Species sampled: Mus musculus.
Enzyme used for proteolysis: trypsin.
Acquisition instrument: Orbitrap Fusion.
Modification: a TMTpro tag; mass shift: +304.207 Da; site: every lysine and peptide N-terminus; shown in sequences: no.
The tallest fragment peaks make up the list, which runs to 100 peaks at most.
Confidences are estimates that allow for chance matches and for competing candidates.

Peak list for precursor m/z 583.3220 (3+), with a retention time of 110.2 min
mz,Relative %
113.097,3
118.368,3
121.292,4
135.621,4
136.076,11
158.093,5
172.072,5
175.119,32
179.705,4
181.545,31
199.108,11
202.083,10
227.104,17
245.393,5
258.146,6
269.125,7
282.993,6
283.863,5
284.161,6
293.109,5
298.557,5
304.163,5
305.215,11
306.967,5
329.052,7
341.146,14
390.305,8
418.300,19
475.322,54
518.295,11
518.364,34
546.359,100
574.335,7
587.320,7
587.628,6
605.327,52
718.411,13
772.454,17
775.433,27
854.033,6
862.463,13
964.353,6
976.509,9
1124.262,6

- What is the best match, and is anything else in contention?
  LGAPENSGISTLER [firm]

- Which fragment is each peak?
  175.119 = y(1) | 304.163 = y(2) | 518.295 = y(4) | 605.327 = y(5) | 718.411 = y(6) | 775.433 = y(7) | 862.463 = y(8) | 976.509 = y(9) | 418.300 = b(1) | 475.322 = b(2) | 546.359 = b(3) | 772.454 = b(5) | 158.093 = y(1)-NH3 | 587.320 = y(5)-H2O | 390.305 = a(1) | 518.364 = a(3) | 199.108 = PE-CO internal | 202.083 = NS internal | 227.104 = PE internal | 258.146 = SGI internal | 341.146 = PEN internal | 305.215 = cleaved tag

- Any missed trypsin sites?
  There are none.

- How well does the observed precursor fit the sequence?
  The theoretical m/z is 583.3218, which gives an error of +0.3 ppm.

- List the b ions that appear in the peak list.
  b1, b2, b3 and b5.